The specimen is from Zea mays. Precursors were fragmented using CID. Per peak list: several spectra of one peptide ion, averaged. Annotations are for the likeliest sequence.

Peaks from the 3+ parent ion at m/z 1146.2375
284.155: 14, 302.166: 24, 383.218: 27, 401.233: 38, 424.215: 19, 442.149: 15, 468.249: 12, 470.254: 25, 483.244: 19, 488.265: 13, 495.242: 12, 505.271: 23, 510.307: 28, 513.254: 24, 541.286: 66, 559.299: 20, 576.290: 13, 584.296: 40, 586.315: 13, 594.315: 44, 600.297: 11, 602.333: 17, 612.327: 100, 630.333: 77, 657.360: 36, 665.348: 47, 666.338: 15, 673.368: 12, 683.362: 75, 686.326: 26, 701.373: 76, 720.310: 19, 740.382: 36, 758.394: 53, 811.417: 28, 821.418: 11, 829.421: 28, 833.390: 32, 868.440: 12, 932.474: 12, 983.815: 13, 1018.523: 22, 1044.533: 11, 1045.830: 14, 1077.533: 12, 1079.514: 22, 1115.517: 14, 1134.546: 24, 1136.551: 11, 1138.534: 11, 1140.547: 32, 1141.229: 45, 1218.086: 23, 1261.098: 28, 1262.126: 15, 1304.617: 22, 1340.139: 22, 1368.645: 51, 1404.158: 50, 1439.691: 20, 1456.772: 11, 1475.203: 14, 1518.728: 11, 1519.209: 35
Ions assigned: {"510.31": "y4", "1077.53": "y9", "932.47": "y16^2", "1261.10": "y22^2", "1304.62": "y23^2", "1340.14": "y24^2", "1368.65": "y25^2", "1404.16": "y26^2", "1439.69": "y27^2", "1475.20": "y28^2", "1518.73": "y29^2", "1045.83": "y30^3", "1079.51": "y31^3", "302.17": "b3", "401.23": "b4", "488.27": "b5", "559.30": "b6", "630.33": "b7", "701.37": "b8", "758.39": "b9", "829.42": "b10", "284.16": "b3-H2O", "383.22": "b4-H2O", "470.25": "b5-H2O", "541.29": "b6-H2O", "612.33": "b7-H2O", "683.36": "b8-H2O", "740.38": "b9-H2O", "811.42": "b10-H2O", "673.37": "a8", "1140.55": "prec-NH3^3", "1519.21": "y29^2+i"}
Top hit: TVTVSAAAGASSEQELAEGTLSWLSHDLDHVVR (fairly confident)
Modified residues: none | Stretches of unproven order: T1-V2, S12-A17, E18-L24, S25-D29, H30-R33